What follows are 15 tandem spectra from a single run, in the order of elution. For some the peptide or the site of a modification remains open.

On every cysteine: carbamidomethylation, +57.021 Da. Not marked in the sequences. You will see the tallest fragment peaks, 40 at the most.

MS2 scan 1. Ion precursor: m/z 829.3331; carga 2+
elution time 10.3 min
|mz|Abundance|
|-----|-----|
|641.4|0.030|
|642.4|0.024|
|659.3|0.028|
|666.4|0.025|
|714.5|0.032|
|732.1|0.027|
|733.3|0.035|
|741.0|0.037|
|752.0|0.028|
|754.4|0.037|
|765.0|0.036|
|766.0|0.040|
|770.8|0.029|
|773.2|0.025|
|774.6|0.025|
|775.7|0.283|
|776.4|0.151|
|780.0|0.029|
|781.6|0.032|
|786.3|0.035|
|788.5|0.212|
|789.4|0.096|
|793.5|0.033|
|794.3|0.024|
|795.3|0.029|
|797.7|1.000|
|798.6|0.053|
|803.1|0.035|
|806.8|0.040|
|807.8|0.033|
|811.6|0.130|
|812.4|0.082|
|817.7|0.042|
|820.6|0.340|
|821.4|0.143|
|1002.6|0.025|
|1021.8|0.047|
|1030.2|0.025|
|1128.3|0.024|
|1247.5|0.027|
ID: ERDEENQEM[Oxidation]SSCK - high
Precursor mass error: +9.7 ppm | Bond coverage: 2 of 12 | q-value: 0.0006 | Measured neutral mass: 1656.652 Da
Assigned peaks: 659.3 [b5]; 820.6 [p-H2O(2+)]; 1128.3 [y9]; 1247.5 [b10-NH3]

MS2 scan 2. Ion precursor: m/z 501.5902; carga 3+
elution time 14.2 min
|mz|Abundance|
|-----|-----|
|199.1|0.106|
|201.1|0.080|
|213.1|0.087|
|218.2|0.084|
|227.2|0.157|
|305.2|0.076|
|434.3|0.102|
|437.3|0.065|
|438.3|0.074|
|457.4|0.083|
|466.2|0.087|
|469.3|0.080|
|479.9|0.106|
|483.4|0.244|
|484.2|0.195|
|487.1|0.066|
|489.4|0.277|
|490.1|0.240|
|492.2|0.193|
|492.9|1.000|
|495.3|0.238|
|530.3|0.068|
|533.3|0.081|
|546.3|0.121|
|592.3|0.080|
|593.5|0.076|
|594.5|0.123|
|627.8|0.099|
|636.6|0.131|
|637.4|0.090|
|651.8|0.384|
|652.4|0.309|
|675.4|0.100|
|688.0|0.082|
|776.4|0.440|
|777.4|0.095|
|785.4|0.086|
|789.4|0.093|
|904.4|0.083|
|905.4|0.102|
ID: not identified
Measured neutral mass: 1501.749 Da

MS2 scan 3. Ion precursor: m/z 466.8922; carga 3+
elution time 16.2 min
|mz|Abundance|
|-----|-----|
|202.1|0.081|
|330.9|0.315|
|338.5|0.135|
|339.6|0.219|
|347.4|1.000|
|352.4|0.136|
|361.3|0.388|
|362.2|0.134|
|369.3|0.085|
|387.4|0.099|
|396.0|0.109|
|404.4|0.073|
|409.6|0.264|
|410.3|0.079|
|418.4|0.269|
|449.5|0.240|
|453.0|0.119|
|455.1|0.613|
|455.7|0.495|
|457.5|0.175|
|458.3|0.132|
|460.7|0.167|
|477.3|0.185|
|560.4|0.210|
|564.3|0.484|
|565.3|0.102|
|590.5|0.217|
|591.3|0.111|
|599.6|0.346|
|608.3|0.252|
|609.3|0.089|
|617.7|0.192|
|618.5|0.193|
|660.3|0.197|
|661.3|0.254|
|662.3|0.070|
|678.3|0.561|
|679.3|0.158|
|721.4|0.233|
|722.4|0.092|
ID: SNKDYLNSDGSAK - very high
Precursor mass error: +8.9 ppm | Bond coverage: 6 of 12 | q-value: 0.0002 | Measured neutral mass: 1397.655 Da
Assigned peaks: 202.1 [b2]; 339.6 [y7(2+)]; 361.3 [b6(2+)]; 362.2 [y4]; 418.4 [b7(2+)]; 477.3 [y5]; 564.3 [y6]; 565.3 [y6 iso1]; 599.6 [y11(2+)]; 608.3 [b5]; 609.3 [b5 iso1]; 660.3 [y7-H2O]; 661.3 [y7-NH3]; 662.3 [y7-NH3 iso1]; 678.3 [y7]; 679.3 [y7 iso1]; 721.4 [b6]; 722.4 [b6 iso1]

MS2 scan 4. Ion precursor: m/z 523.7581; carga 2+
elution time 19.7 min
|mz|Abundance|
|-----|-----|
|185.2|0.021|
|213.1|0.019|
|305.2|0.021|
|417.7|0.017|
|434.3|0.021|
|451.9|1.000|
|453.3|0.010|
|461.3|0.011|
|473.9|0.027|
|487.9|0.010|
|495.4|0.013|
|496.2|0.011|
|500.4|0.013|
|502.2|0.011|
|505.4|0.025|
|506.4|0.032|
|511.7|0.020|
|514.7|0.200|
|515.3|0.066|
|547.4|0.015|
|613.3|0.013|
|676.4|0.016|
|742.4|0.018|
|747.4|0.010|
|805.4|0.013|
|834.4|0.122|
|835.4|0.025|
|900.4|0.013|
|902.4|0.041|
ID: no peptide assigned
Measured neutral mass: 1045.502 Da

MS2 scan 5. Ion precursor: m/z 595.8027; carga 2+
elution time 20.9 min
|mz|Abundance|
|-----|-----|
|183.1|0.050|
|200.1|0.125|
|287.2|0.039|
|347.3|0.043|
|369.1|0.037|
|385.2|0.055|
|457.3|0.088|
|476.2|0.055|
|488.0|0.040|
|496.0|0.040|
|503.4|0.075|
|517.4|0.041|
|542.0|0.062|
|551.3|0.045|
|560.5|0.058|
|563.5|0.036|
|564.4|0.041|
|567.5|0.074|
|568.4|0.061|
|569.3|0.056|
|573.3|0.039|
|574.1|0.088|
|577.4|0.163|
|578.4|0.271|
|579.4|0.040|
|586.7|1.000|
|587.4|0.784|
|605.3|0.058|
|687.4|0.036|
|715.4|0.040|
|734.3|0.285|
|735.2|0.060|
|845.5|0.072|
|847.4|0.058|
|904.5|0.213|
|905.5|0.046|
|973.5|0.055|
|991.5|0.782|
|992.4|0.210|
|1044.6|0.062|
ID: KAKEEEEAEK - high
Precursor mass error: +6.9 ppm | Bond coverage: 5 of 9 | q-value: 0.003 | Measured neutral mass: 1189.591 Da
Assigned peaks: 183.1 [b2-NH3]; 200.1 [b2]; 347.3 [y3]; 457.3 [b4]; 476.2 [y4]; 586.7 [p-H2O(2+)]; 605.3 [y5]; 687.4 [a6]; 715.4 [b6]; 734.3 [y6]; 735.2 [y6 iso1]; 845.5 [y7-H2O]; 973.5 [y8-H2O]; 991.5 [y8]; 992.4 [y8 iso1]

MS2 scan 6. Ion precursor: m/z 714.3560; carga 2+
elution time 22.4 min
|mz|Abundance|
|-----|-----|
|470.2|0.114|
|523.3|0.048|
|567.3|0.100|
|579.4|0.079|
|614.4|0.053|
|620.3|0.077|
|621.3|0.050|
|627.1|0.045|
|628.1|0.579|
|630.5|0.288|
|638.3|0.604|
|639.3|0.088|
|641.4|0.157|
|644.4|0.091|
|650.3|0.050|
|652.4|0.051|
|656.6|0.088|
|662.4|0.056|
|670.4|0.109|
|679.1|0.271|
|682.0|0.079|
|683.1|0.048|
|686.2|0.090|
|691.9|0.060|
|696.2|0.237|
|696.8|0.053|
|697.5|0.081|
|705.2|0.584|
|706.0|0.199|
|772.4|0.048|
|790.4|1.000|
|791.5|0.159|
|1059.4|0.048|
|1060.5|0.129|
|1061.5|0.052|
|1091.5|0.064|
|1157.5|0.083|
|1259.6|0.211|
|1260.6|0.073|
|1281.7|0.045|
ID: APPAGEDPRQFDK - very high
Precursor mass error: +9.3 ppm | Bond coverage: 6 of 12 | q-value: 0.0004 | Measured neutral mass: 1426.697 Da
Assigned peaks: 523.3 [b6]; 620.3 [b7-H2O]; 630.5 [y11(2+)]; 638.3 [b7]; 639.3 [b7 iso1]; 641.4 [b12(2+)]; 679.1 [y12(2+)]; 705.2 [p-H2O(2+)]; 772.4 [y6-H2O]; 790.4 [y6]; 791.5 [y6 iso1]; 1091.5 [y9]; 1259.6 [y11]; 1260.6 [y11 iso1]; 1281.7 [b12]

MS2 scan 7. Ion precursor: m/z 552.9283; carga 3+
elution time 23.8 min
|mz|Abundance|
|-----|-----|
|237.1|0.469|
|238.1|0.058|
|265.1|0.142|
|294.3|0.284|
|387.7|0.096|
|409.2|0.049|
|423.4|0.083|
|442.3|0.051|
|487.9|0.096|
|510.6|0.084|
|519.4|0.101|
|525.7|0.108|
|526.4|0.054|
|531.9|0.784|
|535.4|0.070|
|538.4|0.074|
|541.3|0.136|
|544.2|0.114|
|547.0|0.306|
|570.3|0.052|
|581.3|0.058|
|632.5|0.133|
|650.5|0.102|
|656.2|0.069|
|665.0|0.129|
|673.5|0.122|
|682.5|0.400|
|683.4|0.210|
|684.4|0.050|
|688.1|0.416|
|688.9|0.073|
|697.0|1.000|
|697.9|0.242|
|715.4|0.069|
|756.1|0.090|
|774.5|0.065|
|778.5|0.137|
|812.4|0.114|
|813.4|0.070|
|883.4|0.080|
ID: TYEKDHAELM[Oxidation]EFK - very high
Precursor mass error: +7.8 ppm | Bond coverage: 9 of 12 | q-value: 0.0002 | Measured neutral mass: 1655.763 Da
Assigned peaks: 237.1 [a2]; 265.1 [b2]; 294.3 [y2]; 387.7 [b6(2+)]; 423.4 [b7(2+) or y3]; 442.3 [y7(2+)]; 487.9 [b8(2+)]; 519.4 [y12(3+)]; 535.4 [b9-H2O(2+)]; 544.2 [b9(2+)]; 547.0 [p-H2O(3+)]; 570.3 [y4]; 632.5 [y10(2+)]; 673.5 [b11-H2O(2+)]; 682.5 [b11(2+)]; 683.4 [y5]; 684.4 [y5 iso1]; 688.1 [y11-H2O(2+)]; 697.0 [y11(2+)]; 756.1 [b12(2+)]; 774.5 [b6]; 778.5 [y12(2+)]; 812.4 [y6]; 813.4 [y6 iso1]; 883.4 [y7]

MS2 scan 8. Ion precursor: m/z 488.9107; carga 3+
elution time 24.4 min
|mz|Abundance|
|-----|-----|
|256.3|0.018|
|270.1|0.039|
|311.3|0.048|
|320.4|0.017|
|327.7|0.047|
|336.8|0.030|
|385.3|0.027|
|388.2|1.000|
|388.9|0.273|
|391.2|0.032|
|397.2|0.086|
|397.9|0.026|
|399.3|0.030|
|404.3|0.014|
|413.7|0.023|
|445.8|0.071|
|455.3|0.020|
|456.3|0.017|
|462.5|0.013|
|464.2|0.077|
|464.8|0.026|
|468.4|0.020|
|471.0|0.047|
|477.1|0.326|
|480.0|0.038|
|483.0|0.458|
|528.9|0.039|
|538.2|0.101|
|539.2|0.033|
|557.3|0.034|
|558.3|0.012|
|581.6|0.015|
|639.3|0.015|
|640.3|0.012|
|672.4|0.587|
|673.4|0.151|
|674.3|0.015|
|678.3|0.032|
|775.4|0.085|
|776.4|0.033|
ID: RLEGTDPGTFSER - very high
Precursor mass error: +6.7 ppm | Bond coverage: 7 of 12 | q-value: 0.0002 | Measured neutral mass: 1463.710 Da
Assigned peaks: 336.8 [b6(2+)]; 385.3 [b7(2+)]; 388.2 [y7-H2O(2+)]; 391.2 [y3]; 397.2 [y7(2+)]; 399.3 [b3]; 413.7 [b8(2+)]; 464.2 [b9(2+)]; 483.0 [p-H2O(3+)]; 538.2 [y4]; 557.3 [b5]; 558.3 [b5 iso1]; 672.4 [b6]; 673.4 [b6 iso1]; 678.3 [y6-H2O]; 775.4 [y7-H2O]

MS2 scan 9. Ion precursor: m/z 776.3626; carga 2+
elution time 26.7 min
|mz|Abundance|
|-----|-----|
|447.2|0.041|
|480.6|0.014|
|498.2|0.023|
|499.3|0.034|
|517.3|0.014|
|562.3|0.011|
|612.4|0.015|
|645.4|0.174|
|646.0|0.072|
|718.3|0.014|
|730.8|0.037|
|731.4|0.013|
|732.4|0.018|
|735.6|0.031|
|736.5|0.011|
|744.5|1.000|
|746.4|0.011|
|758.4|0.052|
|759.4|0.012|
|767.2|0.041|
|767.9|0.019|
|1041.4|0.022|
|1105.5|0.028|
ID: M[Oxidation]DLSELERDNTGR - high
Precursor mass error: +7.2 ppm | Bond coverage: 3 of 12 | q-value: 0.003 | Measured neutral mass: 1550.711 Da
Assigned peaks: 447.2 [y4]; 562.3 [y5]; 645.4 [y11(2+)]; 767.2 [p-H2O(2+)]; 1105.5 [b9]

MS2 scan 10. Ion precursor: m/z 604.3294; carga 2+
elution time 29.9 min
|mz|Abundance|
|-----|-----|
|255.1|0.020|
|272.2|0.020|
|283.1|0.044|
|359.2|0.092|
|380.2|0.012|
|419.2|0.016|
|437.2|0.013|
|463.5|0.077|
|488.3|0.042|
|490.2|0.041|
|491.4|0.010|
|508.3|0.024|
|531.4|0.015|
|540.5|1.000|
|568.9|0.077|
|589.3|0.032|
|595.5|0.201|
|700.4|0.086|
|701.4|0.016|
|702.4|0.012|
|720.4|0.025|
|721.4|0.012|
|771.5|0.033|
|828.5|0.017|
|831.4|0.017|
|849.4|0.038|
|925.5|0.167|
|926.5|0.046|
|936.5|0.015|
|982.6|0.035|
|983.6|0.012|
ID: AGPGPGAVLESPR - very high
Precursor mass error: +7.1 ppm | Bond coverage: 10 of 12 | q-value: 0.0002 | Measured neutral mass: 1206.644 Da
Assigned peaks: 272.2 [y2]; 283.1 [b4]; 359.2 [y3]; 380.2 [b5]; 419.2 [b6-H2O]; 437.2 [b6]; 463.5 [y9(2+)]; 488.3 [y4]; 490.2 [b7-H2O]; 491.4 [b7-H2O iso1]; 508.3 [b7]; 540.5 [y11(2+)]; 568.9 [y12(2+)]; 589.3 [b8-H2O]; 595.5 [p-H2O(2+)]; 700.4 [y6]; 701.4 [y6 iso1]; 720.4 [b9]; 721.4 [b9 iso1]; 771.5 [y7]; 831.4 [b10-H2O]; 849.4 [b10]; 925.5 [y9]; 926.5 [y9 iso1]; 936.5 [b11]; 982.6 [y10]; 983.6 [y10 iso1]

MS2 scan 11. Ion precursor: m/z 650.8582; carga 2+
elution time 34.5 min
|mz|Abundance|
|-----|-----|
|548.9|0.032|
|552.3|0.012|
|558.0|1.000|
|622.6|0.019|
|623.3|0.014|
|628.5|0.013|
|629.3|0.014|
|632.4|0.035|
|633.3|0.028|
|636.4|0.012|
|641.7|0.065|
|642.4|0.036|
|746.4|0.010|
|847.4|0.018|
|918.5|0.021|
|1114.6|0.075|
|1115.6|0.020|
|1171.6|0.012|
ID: SVPVATVELEEK - high
Precursor mass error: +7.4 ppm | Bond coverage: 2 of 11 | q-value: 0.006 | Measured neutral mass: 1299.702 Da
Assigned peaks: 548.9 [y10-H2O(2+)]; 558.0 [y10(2+)]; 918.5 [y8]; 1114.6 [y10]; 1115.6 [y10 iso1]

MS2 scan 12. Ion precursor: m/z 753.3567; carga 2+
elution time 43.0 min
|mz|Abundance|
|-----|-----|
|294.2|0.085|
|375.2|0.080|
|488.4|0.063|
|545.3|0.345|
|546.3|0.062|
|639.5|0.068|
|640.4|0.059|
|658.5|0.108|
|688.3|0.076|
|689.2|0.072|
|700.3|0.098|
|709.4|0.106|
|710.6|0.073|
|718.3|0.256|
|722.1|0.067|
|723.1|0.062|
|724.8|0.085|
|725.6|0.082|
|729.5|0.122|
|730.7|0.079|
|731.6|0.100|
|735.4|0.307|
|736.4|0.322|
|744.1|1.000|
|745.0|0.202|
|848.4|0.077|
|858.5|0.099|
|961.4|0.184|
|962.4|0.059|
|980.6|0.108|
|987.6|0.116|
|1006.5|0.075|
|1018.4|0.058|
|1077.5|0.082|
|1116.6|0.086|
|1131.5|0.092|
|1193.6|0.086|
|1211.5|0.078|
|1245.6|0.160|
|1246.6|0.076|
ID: MEEEEEAIGLLDK - high
Precursor mass error: +1.4 ppm | Bond coverage: 10 of 12 | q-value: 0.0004 | Measured neutral mass: 1504.699 Da
Assigned peaks: 375.2 [y3]; 488.4 [y4]; 545.3 [y5]; 546.3 [y5 iso1]; 658.5 [y6]; 688.3 [y12(2+)]; 729.5 [y7]; 744.1 [p-H2O(2+)]; 848.4 [b7]; 858.5 [y8]; 961.4 [b8]; 962.4 [b8 iso1]; 987.6 [y9]; 1018.4 [b9]; 1116.6 [y10]; 1131.5 [b10]; 1245.6 [y11]; 1246.6 [y11 iso1]

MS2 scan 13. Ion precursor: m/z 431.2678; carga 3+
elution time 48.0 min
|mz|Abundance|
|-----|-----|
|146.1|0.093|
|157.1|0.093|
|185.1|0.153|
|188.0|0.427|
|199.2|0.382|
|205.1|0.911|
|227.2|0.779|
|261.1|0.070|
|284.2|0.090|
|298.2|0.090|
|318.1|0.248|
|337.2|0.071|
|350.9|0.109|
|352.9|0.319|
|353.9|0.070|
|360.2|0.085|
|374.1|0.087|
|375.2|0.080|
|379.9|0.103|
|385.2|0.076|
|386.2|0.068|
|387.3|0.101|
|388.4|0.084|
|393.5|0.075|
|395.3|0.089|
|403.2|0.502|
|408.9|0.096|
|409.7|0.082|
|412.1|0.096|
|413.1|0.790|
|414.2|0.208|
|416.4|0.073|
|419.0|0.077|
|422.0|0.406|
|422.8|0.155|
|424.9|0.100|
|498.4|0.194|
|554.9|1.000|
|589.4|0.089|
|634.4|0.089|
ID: no confident match
Measured neutral mass: 1290.782 Da

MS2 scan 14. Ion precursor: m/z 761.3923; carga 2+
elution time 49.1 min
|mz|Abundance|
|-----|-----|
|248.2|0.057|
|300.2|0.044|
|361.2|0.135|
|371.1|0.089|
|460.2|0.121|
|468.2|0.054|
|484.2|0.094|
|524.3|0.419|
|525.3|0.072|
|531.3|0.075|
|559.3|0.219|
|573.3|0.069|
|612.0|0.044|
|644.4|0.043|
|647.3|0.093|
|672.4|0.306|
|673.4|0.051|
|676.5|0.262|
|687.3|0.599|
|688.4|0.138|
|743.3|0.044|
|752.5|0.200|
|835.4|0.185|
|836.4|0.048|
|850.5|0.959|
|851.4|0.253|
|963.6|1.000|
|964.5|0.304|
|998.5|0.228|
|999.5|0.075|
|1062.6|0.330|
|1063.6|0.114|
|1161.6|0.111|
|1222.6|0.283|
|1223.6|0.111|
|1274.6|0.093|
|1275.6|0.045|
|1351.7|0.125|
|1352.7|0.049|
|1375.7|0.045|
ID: unidentified
Measured neutral mass: 1520.770 Da

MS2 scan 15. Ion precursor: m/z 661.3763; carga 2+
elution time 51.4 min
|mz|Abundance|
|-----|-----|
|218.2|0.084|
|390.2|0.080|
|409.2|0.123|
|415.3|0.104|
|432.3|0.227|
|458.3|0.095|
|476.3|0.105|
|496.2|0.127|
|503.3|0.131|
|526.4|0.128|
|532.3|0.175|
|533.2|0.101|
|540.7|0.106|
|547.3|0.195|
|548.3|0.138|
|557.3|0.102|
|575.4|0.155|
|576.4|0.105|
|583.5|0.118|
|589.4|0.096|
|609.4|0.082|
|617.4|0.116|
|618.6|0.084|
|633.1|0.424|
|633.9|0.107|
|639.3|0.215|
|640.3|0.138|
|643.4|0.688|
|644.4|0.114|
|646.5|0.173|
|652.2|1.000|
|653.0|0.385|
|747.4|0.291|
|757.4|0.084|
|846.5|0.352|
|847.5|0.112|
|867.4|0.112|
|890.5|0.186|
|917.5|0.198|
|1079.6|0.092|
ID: GSLFAVTVDTLAK - very high
Precursor mass error: +6.9 ppm | Bond coverage: 9 of 12 | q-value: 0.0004 | Measured neutral mass: 1320.738 Da
Assigned peaks: 218.2 [y2]; 415.3 [y4-NH3]; 432.3 [y4]; 458.3 [b5-H2O]; 476.3 [b5]; 547.3 [y5]; 557.3 [b6-H2O]; 575.4 [b6]; 589.4 [y11(2+)]; 633.1 [y12(2+)]; 646.5 [y6]; 652.2 [p-H2O(2+)]; 747.4 [y7]; 757.4 [b8-H2O]; 846.5 [y8]; 847.5 [y8 iso1]; 890.5 [b9]; 917.5 [y9]

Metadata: Experimental condition: run type: standard; material: synthetic tryptic peptide pool. Instrument used: Orbitrap Fusion ETD. Fragmentation used: CID. Fragment tolerance: 0.5 m/z. Origin: chemical peptide synthesis.